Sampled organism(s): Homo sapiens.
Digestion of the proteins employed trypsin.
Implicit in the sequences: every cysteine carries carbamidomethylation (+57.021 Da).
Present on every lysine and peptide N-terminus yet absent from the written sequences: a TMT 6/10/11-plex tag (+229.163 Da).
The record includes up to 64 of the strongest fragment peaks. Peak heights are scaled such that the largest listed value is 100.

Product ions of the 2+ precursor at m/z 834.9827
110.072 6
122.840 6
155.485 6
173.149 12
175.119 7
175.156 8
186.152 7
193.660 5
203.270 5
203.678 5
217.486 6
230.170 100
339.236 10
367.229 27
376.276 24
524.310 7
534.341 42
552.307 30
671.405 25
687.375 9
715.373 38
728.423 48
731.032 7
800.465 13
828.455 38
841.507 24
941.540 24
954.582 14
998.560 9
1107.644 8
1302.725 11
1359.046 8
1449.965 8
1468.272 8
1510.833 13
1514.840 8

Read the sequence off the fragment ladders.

Precursor m/z 834.9827, charge 2+, neutral mass 1667.951 Da.

The y ladder begins at 19.018 (water plus a proton) and is read from the C-terminus:
y1 376.276: +357.258 = K(+229.16)
y3 534.341: +158.065 = tentatively A + S, or G + T, order unknown
y4 671.405: +137.064 = H
y5 728.423: +57.018 = G
y6 841.507: +113.084 = L/I
y7 954.582: +113.075 = L/I
y(n) 1302.725: +348.143 = a gap, not read here
The whole peptide (MH+) lies 366.23 above the last y ion, matching H with the terminal +229.16

b ions read from the N-terminal end; the starting point is a proton (1.007):
b1 367.229: +366.222 = H with the terminal +229.16
b3 552.307: +185.078 = tentatively A + N, or G + Q, order unknown
b4 715.373: +163.066 = Y
b5 828.455: +113.082 = L/I
b6 941.540: +113.085 = L/I
b7 998.560: +57.020 = G

These steps get as far as H[185.078 Da]YLLGH[158.065 Da]K, leaving the gaps open. Leu and Ile weigh the same, so both are written L.

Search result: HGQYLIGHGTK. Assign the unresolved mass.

185.078 = GQ (calculated 185.080)
158.065 = GT (calculated 158.069)
Peptide mass: 1667.951 Da (calculated).

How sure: 0.99
Explained peaks: 110.072 is immonium H, 230.170 is tag ion, 339.236 is a(1), 367.229 is b(1), 376.276 is y(1), 524.310 is a(3), 534.341 is y(3), 552.307 is b(3), 671.405 is y(4), 687.375 is a(4), 715.373 is b(4), 728.423 is y(5), 800.465 is a(5), 828.455 is b(5), 841.507 is y(6), 941.540 is b(6), 954.582 is y(7), 998.560 is b(7), 1302.725 is y(10)